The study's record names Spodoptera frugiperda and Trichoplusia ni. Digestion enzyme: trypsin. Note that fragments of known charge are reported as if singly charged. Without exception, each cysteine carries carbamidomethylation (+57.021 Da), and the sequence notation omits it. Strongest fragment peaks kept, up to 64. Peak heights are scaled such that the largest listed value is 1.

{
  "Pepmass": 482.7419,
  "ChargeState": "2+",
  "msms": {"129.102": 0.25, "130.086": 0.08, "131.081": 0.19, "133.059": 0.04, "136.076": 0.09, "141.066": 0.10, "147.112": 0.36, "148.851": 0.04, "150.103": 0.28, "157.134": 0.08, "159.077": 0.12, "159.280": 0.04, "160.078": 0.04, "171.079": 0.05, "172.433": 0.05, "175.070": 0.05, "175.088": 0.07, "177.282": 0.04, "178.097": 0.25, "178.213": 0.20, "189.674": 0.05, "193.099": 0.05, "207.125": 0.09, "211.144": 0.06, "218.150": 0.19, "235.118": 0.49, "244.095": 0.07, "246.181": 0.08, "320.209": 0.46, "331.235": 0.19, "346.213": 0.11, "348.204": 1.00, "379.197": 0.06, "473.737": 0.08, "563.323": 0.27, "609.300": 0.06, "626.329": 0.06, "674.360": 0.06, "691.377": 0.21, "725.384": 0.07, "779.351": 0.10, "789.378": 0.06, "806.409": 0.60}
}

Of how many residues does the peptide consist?
It contains 9 residues.

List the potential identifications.
GTDQTMLAK 99%

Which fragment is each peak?
129.102 → y(1)-H2O
130.086 → y(1)-NH3
131.081 → a(2)
141.066 → b(2)-H2O
147.112 → y(1)
159.077 → b(2)
218.150 → y(2)
331.235 → y(3)
473.737 → p-H2O^2+
563.323 → y(5)
674.360 → y(6)-NH3
691.377 → y(6)
789.378 → y(7)-NH3
806.409 → y(7)

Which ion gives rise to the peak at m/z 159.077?
The peak at m/z 159.077 belongs to b(2), i.e. the first 2 residues (GT), charge 1+.

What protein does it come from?
Myosin-VIIa isoform X1 (LOC118273718, A0A9R0ENE9, Spodoptera frugiperda), residues 514 to 522 (other genes whose proteins hold it: 3).